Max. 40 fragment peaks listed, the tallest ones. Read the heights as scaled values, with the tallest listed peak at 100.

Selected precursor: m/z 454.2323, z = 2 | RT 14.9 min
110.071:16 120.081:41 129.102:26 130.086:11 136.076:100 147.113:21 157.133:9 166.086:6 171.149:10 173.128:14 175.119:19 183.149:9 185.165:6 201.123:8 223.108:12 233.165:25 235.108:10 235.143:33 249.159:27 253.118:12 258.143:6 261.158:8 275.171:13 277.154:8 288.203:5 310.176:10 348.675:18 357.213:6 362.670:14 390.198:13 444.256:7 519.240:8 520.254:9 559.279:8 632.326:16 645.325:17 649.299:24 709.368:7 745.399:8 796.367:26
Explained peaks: 147.113 is y1 | 310.176 is y2 | 645.325 is y5 | 129.102 is y1-H2O | 130.086 is y1-NH3 | 235.143 is a2 | 136.076 is immonium Y
Possible sequences: {"YVYATYK": 0.90}
Modifications: none
Molecular formula: C45H62N8O12
Theoretical neutral mass: 906.4487 Da
Backbone bonds with an ion: 3 of 6
Protein's organism: Arabidopsis thaliana
Neutral mass: 906.450 Da

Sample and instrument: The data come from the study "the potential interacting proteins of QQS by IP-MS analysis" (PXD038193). The origin of the sample is Arabidopsis thaliana. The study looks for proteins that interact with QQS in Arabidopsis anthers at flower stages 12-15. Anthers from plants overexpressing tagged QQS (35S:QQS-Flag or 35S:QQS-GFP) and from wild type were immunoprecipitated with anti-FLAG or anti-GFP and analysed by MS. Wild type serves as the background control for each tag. Sample conditions: material: anthers; time: flower stage 12-15; genotype: wild type; extract: anti-FLAG immunoprecipitation. Digested with trypsin. MS instrument: LTQ | fragmentation: HCD.